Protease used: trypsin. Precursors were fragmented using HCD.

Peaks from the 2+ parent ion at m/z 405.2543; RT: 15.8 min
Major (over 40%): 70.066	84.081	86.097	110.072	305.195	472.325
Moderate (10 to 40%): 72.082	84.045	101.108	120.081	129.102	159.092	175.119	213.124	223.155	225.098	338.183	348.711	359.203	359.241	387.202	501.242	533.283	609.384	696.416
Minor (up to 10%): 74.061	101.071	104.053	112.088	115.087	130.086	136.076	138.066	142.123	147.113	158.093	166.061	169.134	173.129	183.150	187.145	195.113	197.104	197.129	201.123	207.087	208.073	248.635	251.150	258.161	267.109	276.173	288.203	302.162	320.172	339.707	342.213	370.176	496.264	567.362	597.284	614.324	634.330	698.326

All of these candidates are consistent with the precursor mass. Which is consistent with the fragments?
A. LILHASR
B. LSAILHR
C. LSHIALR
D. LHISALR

(C)
Matches among the b and y ions: 3 for A, 6 for B, 10 for C and 6 for D.

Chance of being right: 99%
Matched peaks:
mz,ion
86.097,L/I immonium
110.072,H immonium
305.195,y5^2
472.325,y4
175.119,y1
359.241,y3
348.711,y6^2
225.098,internal SH
223.155,internal HI-CO
609.384,y5
338.183,b3
696.416,y6
251.150,internal HI
173.129,a2
320.172,b3-H2O
339.707,y6-H2O^2
197.104,internal SH-CO
207.087,internal SH-H2O
201.123,b2
158.093,y1-NH3
288.203,y2
112.088,R-NH3 immonium
342.213,y3-NH3